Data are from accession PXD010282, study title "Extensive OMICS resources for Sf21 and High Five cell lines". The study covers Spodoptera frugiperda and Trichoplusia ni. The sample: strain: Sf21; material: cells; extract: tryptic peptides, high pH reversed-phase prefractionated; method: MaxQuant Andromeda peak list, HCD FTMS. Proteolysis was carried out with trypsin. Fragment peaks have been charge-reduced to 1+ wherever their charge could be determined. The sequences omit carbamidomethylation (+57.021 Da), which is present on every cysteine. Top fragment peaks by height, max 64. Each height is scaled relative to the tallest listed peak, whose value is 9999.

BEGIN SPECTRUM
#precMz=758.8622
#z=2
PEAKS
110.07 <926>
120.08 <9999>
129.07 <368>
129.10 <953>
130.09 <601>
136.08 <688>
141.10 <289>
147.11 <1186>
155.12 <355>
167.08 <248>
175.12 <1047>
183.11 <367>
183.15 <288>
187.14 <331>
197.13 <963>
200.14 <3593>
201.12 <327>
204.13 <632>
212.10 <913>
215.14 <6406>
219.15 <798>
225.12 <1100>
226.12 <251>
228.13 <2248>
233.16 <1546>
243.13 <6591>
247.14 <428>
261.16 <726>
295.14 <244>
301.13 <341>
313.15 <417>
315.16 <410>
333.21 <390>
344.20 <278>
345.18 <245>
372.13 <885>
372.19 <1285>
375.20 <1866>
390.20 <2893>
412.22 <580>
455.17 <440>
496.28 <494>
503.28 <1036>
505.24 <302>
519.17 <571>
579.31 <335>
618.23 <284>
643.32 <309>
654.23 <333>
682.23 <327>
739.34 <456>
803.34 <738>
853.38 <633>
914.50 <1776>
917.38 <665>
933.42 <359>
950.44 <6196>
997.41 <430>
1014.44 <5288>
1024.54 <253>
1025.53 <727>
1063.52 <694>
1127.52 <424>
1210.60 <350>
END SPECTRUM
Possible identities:
- EIFLPNCM(+15.99)YSVK (99%)
PTMs: oxidation on M8
Share of listed intensity explained: 71%
Bonds covered: 9 of 11
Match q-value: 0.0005
Neutral mass: 1515.710 Da
Order not shown by the fragments: E1-I2, S10-V11
Peak identities: 120.08 (immonium F) | 129.10 (y1-H2O) | 130.09 (y1-NH3) | 136.08 (immonium Y) | 147.11 (y1) | 212.10 (int(PN)) | 215.14 (a2) | 225.12 (b2-H2O) | 233.16 (int(IF-CO)) | 243.13 (b2) | 261.16 (int(IF)) | 333.21 (y3) | 372.13 (int(PNC)) | 372.19 (b3-H2O) | 390.20 (b3) | 496.28 (y4) | 503.28 (b4) | 519.17 (int(PNCM(+15.99))) | 579.31 (y5-CH4SO) | 643.32 (y5) | 682.23 (int(PNCM(+15.99)Y)) | 739.34 (y6-CH4SO) | 803.34 (y6) | 853.38 (y7-CH4SO) | 917.38 (y7) | 950.44 (y8-CH4SO) | 997.41 (y8-NH3) | 1014.44 (y8) | 1063.52 (y9-CH4SO) | 1127.52 (y9) | 1210.60 (y10-CH4SO)